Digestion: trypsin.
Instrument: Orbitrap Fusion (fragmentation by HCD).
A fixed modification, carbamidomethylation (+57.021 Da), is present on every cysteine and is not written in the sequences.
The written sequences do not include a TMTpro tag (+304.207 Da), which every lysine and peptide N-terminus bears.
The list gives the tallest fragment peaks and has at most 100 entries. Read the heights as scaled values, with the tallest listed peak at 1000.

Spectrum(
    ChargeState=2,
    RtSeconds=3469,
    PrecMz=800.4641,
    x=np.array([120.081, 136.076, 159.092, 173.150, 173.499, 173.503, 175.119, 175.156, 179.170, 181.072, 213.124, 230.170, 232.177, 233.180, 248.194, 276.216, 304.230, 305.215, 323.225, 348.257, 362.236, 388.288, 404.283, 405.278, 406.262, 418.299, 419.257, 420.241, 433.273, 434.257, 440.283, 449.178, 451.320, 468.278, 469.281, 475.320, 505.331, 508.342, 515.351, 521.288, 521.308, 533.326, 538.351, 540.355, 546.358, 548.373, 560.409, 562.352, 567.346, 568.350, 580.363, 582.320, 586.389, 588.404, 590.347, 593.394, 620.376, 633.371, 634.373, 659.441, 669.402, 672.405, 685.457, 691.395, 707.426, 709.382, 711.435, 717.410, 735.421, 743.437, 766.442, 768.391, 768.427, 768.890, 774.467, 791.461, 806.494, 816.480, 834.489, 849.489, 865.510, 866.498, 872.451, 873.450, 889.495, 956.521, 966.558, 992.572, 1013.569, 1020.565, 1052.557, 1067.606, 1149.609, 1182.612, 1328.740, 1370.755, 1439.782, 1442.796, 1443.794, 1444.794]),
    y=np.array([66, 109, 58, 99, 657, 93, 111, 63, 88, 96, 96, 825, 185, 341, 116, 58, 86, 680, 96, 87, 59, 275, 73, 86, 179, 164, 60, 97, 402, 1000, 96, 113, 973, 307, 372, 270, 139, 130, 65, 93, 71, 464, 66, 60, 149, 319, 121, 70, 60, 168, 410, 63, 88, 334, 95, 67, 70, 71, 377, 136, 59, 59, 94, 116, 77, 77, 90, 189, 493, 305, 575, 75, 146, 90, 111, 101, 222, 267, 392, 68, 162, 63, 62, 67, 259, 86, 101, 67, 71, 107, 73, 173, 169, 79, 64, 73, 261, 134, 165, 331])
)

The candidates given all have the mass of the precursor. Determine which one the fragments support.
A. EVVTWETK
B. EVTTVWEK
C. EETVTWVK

B
In terms of matched b and y ions, the counts are 5 for A, 13 for B and 4 for C.

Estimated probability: 0.99
Identified fragments:
* 451.320 = y1 +K
* 580.363 = y2 +E
* 766.442 = y3 +W
* 865.510 = y4 +V
* 966.558 = y5 +T
* 1067.606 = y6 +T
* 434.257 = b1 +E
* 533.326 = b2 +V
* 634.373 = b3 +T
* 735.421 = b4 +T
* 834.489 = b5 +V
* 1020.565 = b6 +W
* 1149.609 = b7 +E
* 562.352 = y2-H2O
* 717.410 = b4-H2O
* 816.480 = b5-H2O
* 406.262 = a1
* 505.331 = a2
* 707.426 = a4
* 806.494 = a5
* 992.572 = a6
* 791.461 = prec-H2O^2
* 159.092 = immonium W
* 305.215 = tag ion